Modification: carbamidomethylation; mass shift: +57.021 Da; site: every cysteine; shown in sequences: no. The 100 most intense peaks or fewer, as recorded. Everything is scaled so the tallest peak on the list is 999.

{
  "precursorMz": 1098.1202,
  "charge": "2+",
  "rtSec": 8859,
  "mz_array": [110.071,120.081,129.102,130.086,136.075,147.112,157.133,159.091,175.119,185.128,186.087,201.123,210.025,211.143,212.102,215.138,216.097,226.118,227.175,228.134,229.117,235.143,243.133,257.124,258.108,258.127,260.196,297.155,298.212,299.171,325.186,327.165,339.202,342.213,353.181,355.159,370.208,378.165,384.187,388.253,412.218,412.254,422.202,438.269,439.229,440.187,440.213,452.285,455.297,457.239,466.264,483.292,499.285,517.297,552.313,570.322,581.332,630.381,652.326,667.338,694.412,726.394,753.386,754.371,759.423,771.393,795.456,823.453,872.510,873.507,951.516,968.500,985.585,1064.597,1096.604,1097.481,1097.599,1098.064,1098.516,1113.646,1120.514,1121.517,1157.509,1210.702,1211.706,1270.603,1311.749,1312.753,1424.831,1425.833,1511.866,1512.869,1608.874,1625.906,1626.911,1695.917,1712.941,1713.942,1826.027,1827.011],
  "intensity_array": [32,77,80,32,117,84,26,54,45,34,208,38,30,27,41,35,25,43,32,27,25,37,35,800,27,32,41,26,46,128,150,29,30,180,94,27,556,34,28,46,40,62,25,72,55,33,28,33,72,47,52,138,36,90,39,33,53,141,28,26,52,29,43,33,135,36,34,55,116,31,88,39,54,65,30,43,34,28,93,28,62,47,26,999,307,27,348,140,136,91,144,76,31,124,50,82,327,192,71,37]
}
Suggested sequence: ANALISNSLTPQLLELEQIK (almost certain, 99%)
Mods: none
Theoretical neutral mass: 2194.2209 Da
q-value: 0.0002
Order not shown by the fragments: A1-N2
Ions assigned: 147.112 y1, 260.196 y2, 388.253 y3, 517.297 y4, 630.381 y5, 759.423 y6, 872.510 y7, 985.585 y8, 1113.646 y9, 1210.702 y10, 1311.749 y11, 1424.831 y12, 1511.866 y13, 1625.906 y14, 1712.941 y15, 1826.027 y16, 186.087 b2, 257.124 b3, 370.208 b4, 483.292 b5, 570.322 b6, 771.393 b8, 129.102 y1-H2O, 130.086 y1-NH3, 499.285 y4-H2O, 1608.874 y14-NH3, 1695.917 y15-NH3, 353.181 b4-NH3, 466.264 b5-NH3, 552.313 b6-H2O, 667.338 b7-NH3, 753.386 b8-H2O, 754.371 b8-NH3, 968.500 b10-NH3, 342.213 a4, 455.297 a5, 157.133 internal-AL-CO, 185.128 internal-AL, 201.123 internal-IS, 215.138 internal-LT, 226.118 internal-PQ, 227.175 internal-LI, 243.133 internal-LE, 258.108 internal-EQ, 298.212 internal-ALI, 299.171 internal-NAL, 327.165 internal-TPQ, 339.202 internal-PQL, 412.254 internal-NALI, 452.285 internal-PQLL, 581.332 internal-PQLLE, 694.412 internal-PQLLEL, 258.127 b3 13C, 873.507 y7 13C, 1211.706 y10 13C, 1312.753 y11 13C, 1425.833 y12 13C, 1512.869 y13 13C, 1626.911 y14 13C, 1713.942 y15 13C

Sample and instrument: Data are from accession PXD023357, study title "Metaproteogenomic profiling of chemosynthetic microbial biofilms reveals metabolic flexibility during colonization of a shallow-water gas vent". Conditions of this sample: organism: microbial mat metagenome (Epsilon- and Gammaproteobacteria); material: filamentous microbial biofilm; setting: shallow-water marine gas vent, about 3 m depth; extract: total protein, Laemmli buffer and urea, in-gel trypsin digest; method: label-free nanoLC-MS/MS, C18, Q Exactive HF, data-dependent acquisition. The protein sample was treated with trypsin for digestion.